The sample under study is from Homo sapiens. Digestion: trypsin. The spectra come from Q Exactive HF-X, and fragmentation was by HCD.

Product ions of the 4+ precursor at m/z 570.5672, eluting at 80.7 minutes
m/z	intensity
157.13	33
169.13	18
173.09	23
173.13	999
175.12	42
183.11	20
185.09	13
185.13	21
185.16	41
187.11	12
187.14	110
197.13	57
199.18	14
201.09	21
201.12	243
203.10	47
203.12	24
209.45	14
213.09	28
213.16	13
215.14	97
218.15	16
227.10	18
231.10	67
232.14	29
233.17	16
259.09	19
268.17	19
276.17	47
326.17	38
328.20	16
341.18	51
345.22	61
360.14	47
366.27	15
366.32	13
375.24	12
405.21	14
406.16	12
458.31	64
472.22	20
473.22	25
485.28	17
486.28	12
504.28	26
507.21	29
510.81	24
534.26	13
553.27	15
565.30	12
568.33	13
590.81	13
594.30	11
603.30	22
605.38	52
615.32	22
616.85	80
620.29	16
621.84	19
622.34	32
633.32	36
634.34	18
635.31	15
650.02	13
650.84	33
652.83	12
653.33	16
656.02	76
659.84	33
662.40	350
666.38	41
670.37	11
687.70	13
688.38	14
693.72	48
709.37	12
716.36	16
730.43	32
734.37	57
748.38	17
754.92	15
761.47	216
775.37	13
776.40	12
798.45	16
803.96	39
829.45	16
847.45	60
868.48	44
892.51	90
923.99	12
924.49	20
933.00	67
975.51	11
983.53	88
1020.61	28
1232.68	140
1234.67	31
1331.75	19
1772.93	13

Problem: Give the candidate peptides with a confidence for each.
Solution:
1) TVITEEFKVPDKMVGFIIGR (prob. 99%)

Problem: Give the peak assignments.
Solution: int VP-CO = 169.13, a2 = 173.13, y1 = 175.12, b2-H2O = 183.11, int PD-CO = 185.09, int VI-CO = 185.16, int IT-CO = 187.14, int VP = 197.13, b2 = 201.12, int TE-CO = 203.10, int PD = 213.09, int VI = 213.16, int IT = 215.14, int TE = 231.10, y2 = 232.14, int EE = 259.09, int FK = 276.17, y3-NH3 = 328.20, int PDK = 341.18, y3 = 345.22, int TEE = 360.14, int FKV = 375.24, int EEF = 406.16, y4 = 458.31, int PDKM = 472.22, int ITEE = 473.22, int EFKV = 504.28, int TEEF = 507.21, y9²⁺ = 510.81, int EEFK = 534.26, y5 = 605.38, y11²⁺ = 616.85, y16³⁺ = 622.34, y17³⁺ = 656.02, y6 = 662.40, y12²⁺ = 666.38, y18³⁺ = 693.72, y13²⁺ = 730.43, y7 = 761.47, y14²⁺ = 803.96, y15²⁺ = 868.48, y8 = 892.51, y16-H2O²⁺ = 923.99, y16-NH3²⁺ = 924.49, y16²⁺ = 933.00, y17²⁺ = 983.53, y9 = 1020.61, y11 = 1232.68, y12 = 1331.75

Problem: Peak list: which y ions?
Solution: y1, y2, y3, y4, y5, y6, y7, y8, y9, y11, y12, y13, y14, y15, y16, y17 and y18.

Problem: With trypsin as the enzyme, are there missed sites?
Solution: 2 skipped, after K8 and K12.

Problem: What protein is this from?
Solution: Far upstream element-binding protein 3 (FUBP3, Q96I24), residues 76 to 95.

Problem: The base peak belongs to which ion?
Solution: The signal at m/z 173.13 corresponds to a2, namely the first 2 residues (TV), charge 1+, minus CO.